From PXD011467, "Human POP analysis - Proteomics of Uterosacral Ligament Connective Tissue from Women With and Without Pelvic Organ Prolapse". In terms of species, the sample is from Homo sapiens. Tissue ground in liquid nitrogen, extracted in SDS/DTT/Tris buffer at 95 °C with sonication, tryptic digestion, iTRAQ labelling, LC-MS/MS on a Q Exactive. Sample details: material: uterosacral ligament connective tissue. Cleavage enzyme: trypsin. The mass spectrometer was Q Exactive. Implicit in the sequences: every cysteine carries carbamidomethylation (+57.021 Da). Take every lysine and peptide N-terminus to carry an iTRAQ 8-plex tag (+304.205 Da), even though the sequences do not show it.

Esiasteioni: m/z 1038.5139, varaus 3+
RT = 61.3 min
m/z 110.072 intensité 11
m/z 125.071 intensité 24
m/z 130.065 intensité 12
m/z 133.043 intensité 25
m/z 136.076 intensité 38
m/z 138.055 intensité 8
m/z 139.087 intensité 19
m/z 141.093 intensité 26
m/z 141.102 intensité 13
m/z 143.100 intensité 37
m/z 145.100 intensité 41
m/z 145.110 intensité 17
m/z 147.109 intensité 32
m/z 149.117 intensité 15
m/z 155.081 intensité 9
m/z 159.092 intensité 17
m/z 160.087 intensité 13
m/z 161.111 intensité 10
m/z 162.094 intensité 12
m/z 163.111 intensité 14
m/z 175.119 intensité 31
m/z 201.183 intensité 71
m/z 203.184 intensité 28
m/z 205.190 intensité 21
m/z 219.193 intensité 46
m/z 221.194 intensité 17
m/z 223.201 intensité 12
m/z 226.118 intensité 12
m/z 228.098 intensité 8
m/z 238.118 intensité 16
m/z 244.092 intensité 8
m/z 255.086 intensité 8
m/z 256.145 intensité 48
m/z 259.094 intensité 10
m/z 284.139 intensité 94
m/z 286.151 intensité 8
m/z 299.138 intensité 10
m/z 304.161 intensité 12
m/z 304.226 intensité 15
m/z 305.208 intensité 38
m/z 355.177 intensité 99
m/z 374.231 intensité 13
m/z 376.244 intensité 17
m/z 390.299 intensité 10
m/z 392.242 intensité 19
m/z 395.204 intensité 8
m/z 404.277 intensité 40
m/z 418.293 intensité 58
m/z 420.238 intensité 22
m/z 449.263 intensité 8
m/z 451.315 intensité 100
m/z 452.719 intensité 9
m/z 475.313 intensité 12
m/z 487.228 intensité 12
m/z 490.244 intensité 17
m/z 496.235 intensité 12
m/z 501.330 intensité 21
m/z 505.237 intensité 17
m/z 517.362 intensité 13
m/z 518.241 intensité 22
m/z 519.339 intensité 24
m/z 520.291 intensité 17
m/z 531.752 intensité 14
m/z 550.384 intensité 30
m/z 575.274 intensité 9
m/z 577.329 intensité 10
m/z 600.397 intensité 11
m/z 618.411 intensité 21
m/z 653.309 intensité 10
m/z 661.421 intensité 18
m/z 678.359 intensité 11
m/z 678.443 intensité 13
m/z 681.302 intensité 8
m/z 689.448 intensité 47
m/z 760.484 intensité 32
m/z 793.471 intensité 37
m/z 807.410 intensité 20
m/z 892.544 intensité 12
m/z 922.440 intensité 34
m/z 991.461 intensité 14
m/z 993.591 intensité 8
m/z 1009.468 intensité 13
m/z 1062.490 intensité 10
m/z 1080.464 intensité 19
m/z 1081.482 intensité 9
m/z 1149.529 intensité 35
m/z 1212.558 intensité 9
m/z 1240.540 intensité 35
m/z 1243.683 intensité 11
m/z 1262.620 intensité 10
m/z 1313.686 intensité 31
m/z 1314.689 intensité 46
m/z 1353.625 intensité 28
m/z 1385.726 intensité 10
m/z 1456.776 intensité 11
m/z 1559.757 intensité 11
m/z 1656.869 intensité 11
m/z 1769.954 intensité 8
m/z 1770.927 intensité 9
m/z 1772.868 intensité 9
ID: SGAGTEDSACIPWAYYSTVDQVK - secure
Modifications: only the fixed ones
Elemental formula: C123[13C]14H209N33[15N]2O45S
Monoisotopic mass: 3112.5273 Da
Mass error: -2.4 ppm
Backbone bonds with an ion: 15 of 22
Protein: Ceruloplasmin (CP, P00450)
Precursor neutral mass: 3112.520 Da
Fragment assignments: 133.043: immonium C(cam) | 136.076: immonium Y | 159.092: immonium W | 355.177: internal PWA | 392.242: b1 | 449.263: b2 | 451.315: y1 | 518.241: internal PWAY | 550.384: y2 | 577.329: b4 | 661.421: y3-17 | 678.443: y3 | 681.302: internal PWAYY | 793.471: y4 | 807.410: b6 | 892.544: y5 | 922.440: b7 | 991.461: b8-18 | 993.591: y6 | 1009.468: b8 | 1062.490: b9-18 | 1240.540: b10 | 1243.683: y8 | 1353.625: b11